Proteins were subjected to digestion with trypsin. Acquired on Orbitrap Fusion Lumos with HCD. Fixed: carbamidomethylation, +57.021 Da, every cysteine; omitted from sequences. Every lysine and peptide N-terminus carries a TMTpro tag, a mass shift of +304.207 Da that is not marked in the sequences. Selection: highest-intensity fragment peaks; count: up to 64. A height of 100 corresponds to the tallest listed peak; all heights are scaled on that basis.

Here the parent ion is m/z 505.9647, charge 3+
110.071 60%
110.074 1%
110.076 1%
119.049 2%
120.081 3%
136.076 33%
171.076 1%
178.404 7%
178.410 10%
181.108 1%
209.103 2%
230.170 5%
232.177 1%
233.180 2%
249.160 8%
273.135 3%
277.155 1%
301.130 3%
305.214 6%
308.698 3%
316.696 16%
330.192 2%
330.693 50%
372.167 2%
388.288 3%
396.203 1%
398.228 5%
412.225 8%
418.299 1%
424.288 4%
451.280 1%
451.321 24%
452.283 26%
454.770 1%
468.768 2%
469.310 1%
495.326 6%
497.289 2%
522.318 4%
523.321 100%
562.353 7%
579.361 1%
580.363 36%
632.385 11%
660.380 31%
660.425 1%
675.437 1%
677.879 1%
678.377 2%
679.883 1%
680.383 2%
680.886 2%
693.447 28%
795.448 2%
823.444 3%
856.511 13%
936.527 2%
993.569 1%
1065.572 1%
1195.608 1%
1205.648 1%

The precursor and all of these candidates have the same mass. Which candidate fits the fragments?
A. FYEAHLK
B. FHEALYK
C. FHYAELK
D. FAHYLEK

D - FAHYLEK. The counts of b and y ions that match are 4 for A, 3 for B, 6 for C and 15 for D.

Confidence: very high
Identified fragments: Imm-H = 110.071, Imm-F = 120.081, Imm-Y = 136.076, AH-CO internal = 181.108, AH internal = 209.103, YL-CO internal = 249.160, HY-CO internal = 273.135, YL internal = 277.155, HY internal = 301.130, cleaved tag = 305.214, b3++ = 330.693, AHY internal = 372.167, b4++ = 412.225, a1 = 424.288, y1 = 451.321, b1 = 452.283, b5++ = 468.768, a2 = 495.326, y5++ = 497.289, b2 = 523.321, y2-H2O = 562.353, y2 = 580.363, a3 = 632.385, b3 = 660.380, y3-H2O = 675.437, y3 = 693.447, a4 = 795.448, b4 = 823.444, y4 = 856.511, b5 = 936.527, y5 = 993.569, b6 = 1065.572